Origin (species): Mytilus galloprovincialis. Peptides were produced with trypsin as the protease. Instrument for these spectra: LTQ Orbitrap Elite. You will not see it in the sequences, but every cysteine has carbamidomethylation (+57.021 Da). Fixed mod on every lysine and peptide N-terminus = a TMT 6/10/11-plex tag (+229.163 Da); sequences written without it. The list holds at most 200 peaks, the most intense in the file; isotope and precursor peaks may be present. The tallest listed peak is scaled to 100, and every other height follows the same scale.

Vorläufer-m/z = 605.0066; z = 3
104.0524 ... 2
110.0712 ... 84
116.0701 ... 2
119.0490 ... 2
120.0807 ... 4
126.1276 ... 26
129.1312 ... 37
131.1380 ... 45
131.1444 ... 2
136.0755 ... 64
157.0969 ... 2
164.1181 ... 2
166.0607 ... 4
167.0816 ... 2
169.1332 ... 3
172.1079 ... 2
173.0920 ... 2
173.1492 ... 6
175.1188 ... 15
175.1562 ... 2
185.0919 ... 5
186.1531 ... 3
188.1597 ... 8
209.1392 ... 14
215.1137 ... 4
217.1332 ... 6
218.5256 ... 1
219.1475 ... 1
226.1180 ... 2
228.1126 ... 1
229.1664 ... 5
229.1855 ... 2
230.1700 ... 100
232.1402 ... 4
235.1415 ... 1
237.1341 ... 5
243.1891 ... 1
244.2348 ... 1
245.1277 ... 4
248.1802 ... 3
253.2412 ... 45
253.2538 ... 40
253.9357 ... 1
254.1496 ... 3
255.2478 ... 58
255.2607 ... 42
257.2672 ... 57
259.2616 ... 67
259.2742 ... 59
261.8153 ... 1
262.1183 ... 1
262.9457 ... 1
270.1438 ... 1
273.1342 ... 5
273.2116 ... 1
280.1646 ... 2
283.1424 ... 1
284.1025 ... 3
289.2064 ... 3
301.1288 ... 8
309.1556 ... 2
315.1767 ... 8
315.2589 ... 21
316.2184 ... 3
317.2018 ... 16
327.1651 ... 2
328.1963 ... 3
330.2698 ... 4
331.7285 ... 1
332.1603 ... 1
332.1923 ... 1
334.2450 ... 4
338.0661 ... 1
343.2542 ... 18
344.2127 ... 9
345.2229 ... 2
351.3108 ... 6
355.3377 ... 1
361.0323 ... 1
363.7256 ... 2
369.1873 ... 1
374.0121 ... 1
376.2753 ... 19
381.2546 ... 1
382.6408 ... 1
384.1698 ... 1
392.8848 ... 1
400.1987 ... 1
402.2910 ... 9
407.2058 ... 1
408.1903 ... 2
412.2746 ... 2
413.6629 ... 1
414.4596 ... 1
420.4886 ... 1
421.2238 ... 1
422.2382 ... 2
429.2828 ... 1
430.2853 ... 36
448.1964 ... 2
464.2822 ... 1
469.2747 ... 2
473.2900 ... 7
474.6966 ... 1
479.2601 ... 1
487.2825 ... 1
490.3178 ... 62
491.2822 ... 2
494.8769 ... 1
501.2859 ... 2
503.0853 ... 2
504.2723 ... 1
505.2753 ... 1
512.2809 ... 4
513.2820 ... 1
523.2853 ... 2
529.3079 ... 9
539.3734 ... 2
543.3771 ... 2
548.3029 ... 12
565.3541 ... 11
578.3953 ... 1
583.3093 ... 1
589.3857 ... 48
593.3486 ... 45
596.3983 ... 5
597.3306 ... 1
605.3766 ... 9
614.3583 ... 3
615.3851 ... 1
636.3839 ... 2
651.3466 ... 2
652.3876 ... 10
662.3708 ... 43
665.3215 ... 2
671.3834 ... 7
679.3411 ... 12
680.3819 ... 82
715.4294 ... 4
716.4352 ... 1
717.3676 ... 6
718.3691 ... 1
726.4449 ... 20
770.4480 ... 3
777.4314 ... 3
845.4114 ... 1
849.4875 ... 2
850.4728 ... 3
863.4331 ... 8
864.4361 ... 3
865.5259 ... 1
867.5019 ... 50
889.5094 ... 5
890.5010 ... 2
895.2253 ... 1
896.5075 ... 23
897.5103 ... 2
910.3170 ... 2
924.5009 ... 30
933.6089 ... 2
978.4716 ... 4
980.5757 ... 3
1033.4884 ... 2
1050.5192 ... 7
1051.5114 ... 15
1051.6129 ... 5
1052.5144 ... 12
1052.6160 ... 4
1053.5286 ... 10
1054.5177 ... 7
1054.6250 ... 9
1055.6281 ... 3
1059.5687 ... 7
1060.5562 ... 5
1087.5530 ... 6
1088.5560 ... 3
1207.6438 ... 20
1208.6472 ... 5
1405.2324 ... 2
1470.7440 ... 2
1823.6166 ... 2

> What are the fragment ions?
230.1700 -> intact tag, 110.0712 -> imm. H, 680.3819 -> b4, 136.0755 -> imm. Y, 490.3178 -> y2, 589.3857 -> y3, 131.1380 -> tag reporter, 593.3486 -> b3, 662.3708 -> b4-H2O, 129.1312 -> tag reporter, 430.2853 -> b2, 924.5009 -> b6, 126.1276 -> tag reporter, 896.5075 -> a6, 726.4449 -> y4, 376.2753 -> y1, 317.2018 -> b1, 565.3541 -> a3, 652.3876 -> a4, 402.2910 -> a2, 473.2900 -> y2-NH3, 889.5094 -> y5, 120.0807 -> imm. F, 777.4314 -> b5, 289.2064 -> a1, 131.1444 -> tag reporter, 408.1903 -> int(PFY), 448.1964 -> int(FYH), 363.7256 -> y4(2+), 412.2746 -> b2-H2O, 897.5103 -> a6+i, 332.1603 -> int(SPF), 400.1987 -> int(YHV)

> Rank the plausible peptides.
SLYSPFYHVNK
P(correct): 99%
Other contenders: none found
Another precursor seems to contribute: NFGMPSIGR (2+), giving 175.1188 -> y1, 232.1402 -> y2, 345.2229 -> y3, 491.2822 -> b2, 529.3079 -> y5, 548.3029 -> b3, 679.3411 -> b4, 717.3676 -> y7, 864.4361 -> y8